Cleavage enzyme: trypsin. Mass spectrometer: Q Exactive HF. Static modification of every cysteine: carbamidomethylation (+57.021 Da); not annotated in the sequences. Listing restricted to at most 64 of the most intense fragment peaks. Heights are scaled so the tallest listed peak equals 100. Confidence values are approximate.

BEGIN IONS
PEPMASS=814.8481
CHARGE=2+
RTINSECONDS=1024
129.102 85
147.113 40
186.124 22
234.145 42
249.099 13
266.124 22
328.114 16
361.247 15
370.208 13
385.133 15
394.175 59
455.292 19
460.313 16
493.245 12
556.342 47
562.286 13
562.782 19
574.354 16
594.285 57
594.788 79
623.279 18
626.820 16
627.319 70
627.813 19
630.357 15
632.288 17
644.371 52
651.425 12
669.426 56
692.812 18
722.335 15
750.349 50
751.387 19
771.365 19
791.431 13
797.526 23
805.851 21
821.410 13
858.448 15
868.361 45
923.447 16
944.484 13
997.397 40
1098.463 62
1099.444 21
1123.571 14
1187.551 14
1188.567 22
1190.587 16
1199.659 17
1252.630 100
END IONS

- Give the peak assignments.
  147.113 -> y(1) +K; 234.145 -> y(2) +S; 394.175 -> y(3) +C; 493.245 -> y(4) +V; 868.361 -> y(8); 1098.463 -> y(10) +TE; 692.812 -> y(13)++ +TGK; 632.288 -> b(6); 129.102 -> y(1)-H2O; 328.114 -> b(3)-H2O; 385.133 -> b(4)-H2O

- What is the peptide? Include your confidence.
  (+42.01)-SDTGKTEGSCAVCSK
How sure: secure, 99%
Other candidates: -

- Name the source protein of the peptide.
  MYND-type domain-containing protein (A0A7M7G2Z2), residues 2 to 16.

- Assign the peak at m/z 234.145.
  The ion at m/z 234.145 is y(2), corresponding to the last 2 residues (SK), charge 1+.

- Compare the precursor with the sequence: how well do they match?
  With a calculated m/z of 814.8482, the error comes to -0.1 ppm.

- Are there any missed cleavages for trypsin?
  Yes: after K5 (1 in all).